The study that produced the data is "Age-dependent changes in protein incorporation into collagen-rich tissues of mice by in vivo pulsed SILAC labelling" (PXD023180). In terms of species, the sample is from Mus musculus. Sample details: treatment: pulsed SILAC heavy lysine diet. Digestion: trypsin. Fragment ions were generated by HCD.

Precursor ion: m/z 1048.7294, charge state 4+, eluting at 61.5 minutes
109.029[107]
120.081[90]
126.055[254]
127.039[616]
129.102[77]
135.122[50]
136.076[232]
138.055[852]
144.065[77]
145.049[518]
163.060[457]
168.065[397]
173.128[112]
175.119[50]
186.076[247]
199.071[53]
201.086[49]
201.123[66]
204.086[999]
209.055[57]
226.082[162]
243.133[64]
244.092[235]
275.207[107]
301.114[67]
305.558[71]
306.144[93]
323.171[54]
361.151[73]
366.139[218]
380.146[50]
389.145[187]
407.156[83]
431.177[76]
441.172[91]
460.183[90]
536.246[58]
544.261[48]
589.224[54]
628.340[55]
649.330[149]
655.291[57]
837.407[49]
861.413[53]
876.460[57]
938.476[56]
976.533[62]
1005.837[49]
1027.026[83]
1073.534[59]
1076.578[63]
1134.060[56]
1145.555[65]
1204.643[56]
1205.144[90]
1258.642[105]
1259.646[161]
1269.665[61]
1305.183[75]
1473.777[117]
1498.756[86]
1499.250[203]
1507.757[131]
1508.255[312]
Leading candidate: unassigned